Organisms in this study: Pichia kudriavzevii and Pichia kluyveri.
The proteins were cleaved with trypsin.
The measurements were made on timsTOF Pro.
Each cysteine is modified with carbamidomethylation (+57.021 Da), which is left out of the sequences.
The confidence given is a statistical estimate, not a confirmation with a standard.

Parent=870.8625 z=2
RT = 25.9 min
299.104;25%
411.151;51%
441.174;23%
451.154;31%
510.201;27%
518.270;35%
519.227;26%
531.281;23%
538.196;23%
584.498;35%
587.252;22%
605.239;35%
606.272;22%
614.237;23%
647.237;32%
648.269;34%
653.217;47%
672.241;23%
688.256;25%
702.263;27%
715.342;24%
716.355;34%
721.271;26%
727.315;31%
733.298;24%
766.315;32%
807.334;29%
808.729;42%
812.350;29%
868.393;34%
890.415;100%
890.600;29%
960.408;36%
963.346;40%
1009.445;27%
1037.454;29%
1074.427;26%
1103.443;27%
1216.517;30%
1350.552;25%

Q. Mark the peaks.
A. b7 (890.42), y3 (411.15), y7-NH3 (963.35), b5 (648.27), b9 (1216.52), b4 (519.23), y5 (688.26), internal-YYN (441.17)

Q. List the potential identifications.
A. {"AWFNEIEYYNYND": "98%"}

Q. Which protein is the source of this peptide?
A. SCP domain-containing protein (CAS74_000890, A0A1Z8JVK7, Pichia kudriavzevii), residues 273 to 285 (other genes whose proteins hold it: 6).

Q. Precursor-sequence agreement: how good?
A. Referenced to the computed m/z of 870.8625, the error is 0.0 ppm.